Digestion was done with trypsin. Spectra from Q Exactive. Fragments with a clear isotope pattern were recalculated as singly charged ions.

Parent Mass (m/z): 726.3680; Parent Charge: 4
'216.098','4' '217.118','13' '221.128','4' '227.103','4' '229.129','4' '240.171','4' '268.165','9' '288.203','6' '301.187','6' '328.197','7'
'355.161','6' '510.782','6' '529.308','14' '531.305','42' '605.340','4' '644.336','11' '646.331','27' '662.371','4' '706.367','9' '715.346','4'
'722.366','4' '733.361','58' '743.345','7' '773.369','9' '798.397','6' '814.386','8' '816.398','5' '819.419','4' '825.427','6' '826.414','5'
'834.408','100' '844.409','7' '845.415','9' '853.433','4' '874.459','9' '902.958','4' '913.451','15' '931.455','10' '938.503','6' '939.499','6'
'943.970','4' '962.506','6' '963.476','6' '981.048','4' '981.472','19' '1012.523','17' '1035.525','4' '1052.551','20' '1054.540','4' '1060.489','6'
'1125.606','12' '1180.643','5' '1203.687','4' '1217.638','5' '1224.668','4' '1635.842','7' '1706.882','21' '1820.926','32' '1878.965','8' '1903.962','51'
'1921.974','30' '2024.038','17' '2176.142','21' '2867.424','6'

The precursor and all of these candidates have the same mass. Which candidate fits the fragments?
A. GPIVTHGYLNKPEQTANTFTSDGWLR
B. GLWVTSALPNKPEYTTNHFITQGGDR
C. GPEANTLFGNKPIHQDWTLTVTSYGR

A, sequence GPIVTHGYLNKPEQTANTFTSDGWLR.

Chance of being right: 99%
Annotated peaks: 288.203 y(2); 531.305 y(4); 646.331 y(5); 733.361 y(6); 834.408 y(7); 981.472 y(8); 268.165 b(3); 605.340 b(6); 825.427 b(8); 938.503 b(9); 1052.551 b(10); 1180.643 b(11); 1635.842 b(15); 1706.882 b(16); 1820.926 b(17); 1921.974 b(18); 229.129 y(3)-17^2; 715.346 y(6)-18; 816.398 y(7)-18; 963.476 y(8)-18; 1035.525 b(10)-17; 1903.962 b(18)-18; 240.171 a(3); 216.098 internal-NT; 227.103 internal-PE; 355.161 internal-PEQ; 939.499 b(9) isotope